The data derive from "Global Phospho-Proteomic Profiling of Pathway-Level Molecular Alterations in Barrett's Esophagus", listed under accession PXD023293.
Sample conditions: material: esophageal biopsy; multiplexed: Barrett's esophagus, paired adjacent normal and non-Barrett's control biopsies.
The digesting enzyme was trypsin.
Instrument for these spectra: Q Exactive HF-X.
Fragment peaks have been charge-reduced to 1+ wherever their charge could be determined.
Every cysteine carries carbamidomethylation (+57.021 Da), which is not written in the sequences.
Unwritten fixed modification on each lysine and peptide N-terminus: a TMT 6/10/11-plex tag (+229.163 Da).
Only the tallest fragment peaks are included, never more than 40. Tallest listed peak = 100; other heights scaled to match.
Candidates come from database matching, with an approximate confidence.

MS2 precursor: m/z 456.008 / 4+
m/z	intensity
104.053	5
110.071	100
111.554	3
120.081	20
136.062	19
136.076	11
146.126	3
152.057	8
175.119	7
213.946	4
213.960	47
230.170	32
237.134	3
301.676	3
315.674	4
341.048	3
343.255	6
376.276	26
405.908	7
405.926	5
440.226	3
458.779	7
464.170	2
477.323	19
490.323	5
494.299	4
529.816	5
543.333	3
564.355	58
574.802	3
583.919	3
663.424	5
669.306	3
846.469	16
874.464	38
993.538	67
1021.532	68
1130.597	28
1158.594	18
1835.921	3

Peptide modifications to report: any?
No modifications to list.

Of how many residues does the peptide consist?
It has 11 residues.

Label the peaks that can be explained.
376.276,y1
477.323,y2
564.355,y3
663.424,y4
315.674,b3 2+
874.464,b5
1021.532,b6
1158.594,b7
846.469,a5
993.538,a6
1130.597,a7
237.134,internal HV
104.053,immonium M
110.071,immonium H
120.081,immonium F
230.170,intact tag

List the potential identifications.
- DREIMFHVSTK, probability 0.99

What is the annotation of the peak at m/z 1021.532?
m/z 1021.532 is labelled b6, which refers to the first 6 residues (DREIMF), charge 1+.

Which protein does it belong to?
Rap1 GTPase-activating protein 2 (RAP1GAP2, Q684P5), residues 328 to 338.